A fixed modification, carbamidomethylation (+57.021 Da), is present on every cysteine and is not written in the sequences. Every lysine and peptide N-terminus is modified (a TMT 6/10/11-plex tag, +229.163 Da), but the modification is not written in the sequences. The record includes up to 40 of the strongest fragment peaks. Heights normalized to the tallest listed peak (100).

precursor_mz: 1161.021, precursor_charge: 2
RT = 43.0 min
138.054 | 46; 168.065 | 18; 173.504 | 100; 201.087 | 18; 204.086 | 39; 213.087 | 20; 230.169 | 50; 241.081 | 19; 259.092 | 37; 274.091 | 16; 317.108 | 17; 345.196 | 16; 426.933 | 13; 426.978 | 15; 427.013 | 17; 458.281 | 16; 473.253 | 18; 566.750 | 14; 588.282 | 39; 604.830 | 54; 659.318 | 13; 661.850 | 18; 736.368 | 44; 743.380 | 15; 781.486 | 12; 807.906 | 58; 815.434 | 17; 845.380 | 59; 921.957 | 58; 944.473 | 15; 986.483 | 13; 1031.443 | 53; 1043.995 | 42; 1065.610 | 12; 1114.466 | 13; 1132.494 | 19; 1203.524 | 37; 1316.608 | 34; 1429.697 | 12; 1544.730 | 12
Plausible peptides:
* LDEEEEDN(deam)EGGEWERVR: low
Peak annotations: 230.169 intact tag; 458.281 b2

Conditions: The biological source of the sample is Homo sapiens. The sample: material: pituitary tumour tissue; clinical group: non-functioning pituitary tumour; extract: TiO2 phosphopeptide enrichment; tmt channels: non-invasive/non-recurrent (126), invasive (127, 129), recurrent (130); fraction: bRPLC fraction 10. For digestion, trypsin was used. Instrument = LTQ Orbitrap; fragmentation = HCD.